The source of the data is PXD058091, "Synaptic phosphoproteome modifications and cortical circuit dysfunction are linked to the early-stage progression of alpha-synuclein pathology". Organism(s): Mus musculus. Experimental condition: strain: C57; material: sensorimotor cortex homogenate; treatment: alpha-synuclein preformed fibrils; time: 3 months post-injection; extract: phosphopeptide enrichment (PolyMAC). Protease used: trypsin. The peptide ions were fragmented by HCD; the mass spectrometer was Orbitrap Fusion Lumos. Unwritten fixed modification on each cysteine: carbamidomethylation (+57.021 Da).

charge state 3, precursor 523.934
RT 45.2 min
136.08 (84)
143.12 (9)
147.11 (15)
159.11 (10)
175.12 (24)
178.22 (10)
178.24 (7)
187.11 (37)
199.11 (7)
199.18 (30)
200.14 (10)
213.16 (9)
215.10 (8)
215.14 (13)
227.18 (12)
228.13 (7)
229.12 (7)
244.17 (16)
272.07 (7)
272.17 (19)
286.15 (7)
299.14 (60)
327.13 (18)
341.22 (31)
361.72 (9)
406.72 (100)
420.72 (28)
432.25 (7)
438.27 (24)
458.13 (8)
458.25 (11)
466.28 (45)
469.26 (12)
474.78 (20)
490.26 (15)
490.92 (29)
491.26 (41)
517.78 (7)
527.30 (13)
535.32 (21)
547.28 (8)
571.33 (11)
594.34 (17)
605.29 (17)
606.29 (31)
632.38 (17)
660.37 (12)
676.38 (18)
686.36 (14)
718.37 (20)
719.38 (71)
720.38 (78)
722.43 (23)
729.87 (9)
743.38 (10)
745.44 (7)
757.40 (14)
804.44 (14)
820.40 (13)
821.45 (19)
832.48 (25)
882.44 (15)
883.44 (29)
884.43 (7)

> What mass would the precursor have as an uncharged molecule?
Computed: 1568.780 Da. Method: (m/z − 1.00728) × 3.

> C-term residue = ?
The residue is lysine (K).

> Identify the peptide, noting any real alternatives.
#1 GRLEAFS[+79.9663]PPPPPPK, very strong

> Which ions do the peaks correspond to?
m/z 147.11: y1 +K
m/z 244.17: y2 +P
m/z 341.22: y3 +P
m/z 438.27: y4 +P
m/z 535.32: y5 +P
m/z 632.38: y6 +P
m/z 527.30: b5
m/z 743.38: b7-H3PO4
m/z 420.72: b8-H3PO4++